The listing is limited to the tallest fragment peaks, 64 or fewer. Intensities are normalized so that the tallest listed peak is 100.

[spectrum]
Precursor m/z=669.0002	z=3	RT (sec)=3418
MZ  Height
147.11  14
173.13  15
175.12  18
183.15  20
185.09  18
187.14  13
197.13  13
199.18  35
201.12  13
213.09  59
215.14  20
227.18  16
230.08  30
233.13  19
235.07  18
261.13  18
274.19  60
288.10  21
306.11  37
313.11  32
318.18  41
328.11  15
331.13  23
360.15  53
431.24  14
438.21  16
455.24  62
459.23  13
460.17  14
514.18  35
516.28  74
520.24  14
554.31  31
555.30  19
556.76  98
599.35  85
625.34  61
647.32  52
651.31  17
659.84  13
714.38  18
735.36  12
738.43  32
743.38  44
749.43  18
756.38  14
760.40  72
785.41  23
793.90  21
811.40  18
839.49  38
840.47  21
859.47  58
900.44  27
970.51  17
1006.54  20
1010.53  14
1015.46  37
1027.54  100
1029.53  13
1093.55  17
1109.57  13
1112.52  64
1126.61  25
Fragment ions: 147.11 -> y1, 288.10 -> b3-H2O, 306.11 -> b3, 318.18 -> y3, 360.15 -> int(PDF), 438.21 -> y4-NH3, 455.24 -> y4, 459.23 -> int(M[+15.9949]ITP), 520.24 -> b5, 554.31 -> y5, 625.34 -> y6, 738.43 -> y7, 743.38 -> y14++, 793.90 -> y15++, 970.51 -> y9, 1027.54 -> y10, 1109.57 -> y11-NH3, 1126.61 -> y11
Match: ASM[+15.9949]ITPDFVGMTIAVHNGK (99%)
Modifications: oxidation on M3
Elemental formula: C87H141N23O27S2
Precursor mass error: -1.0 ppm
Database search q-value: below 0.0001
From protein: Small ribosomal subunit protein uS19 (rpsS, A0A1H4N9Y8)
Location: 37-55
Observed mass: 2003.979 Da
Order not shown by the fragments: A1-M3, P6-F8, M11-T12, N17-G18

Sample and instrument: The biological material was derived from Maribacter sp. MAR_2009_72. Sample conditions: strain: MAR_2009_72 (DSM 29384); material: cells; medium: HaHa_100V with 0.3 g/L casamino acids; treatment: galactose; dose: 2 g/L; time: harvest at OD600 0.25. The proteins were cleaved with trypsin. Data were collected with HCD fragmentation on Q Exactive HF.